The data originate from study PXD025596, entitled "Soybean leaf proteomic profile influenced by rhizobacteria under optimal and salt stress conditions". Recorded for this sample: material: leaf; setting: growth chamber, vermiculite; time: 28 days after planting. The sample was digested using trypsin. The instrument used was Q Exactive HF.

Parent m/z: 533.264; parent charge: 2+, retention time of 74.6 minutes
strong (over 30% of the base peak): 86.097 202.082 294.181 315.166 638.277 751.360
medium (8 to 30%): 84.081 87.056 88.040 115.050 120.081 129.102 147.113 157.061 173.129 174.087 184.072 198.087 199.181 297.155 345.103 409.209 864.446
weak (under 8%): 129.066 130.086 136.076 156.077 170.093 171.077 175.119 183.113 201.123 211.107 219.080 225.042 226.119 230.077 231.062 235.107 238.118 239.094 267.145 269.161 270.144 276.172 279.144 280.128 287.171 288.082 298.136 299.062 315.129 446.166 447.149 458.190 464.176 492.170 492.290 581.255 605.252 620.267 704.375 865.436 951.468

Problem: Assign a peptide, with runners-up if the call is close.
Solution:
1) NSLIGGDDFK (confidence 0.99)

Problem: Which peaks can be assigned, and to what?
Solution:
* 84.081 = imm K-NH3
* 86.097 = imm L/I
* 87.056 = a1
* 88.040 = imm D
* 115.050 = internal GG
* 120.081 = imm F
* 129.102 = y1-H2O
* 130.086 = y1-NH3
* 147.113 = y1
* 173.129 = internal SL-CO
* 174.087 = a2
* 183.113 = internal SL-H2O
* 184.072 = b2-H2O
* 201.123 = internal SL
* 202.082 = b2
* 230.077 = internal GGD
* 231.062 = internal DD
* 276.172 = y2-H2O
* 287.171 = a3
* 288.082 = internal GDD
* 294.181 = y2
* 297.155 = b3-H2O
* 298.136 = b3-NH3
* 315.166 = b3
* 345.103 = internal GGDD
* 409.209 = y3
* 581.255 = y5
* 620.267 = y6-H2O
* 638.277 = y6
* 751.360 = y7
* 864.446 = y8

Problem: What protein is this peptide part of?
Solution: inositol-3-phosphate synthase (MIPS4, I1KT48), residues 299 to 308; the same sequence is also encoded elsewhere (other genes: 2).

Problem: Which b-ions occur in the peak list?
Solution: b2 and b3.

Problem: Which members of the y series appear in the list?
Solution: y1, y2, y3, y5, y6, y7 and y8.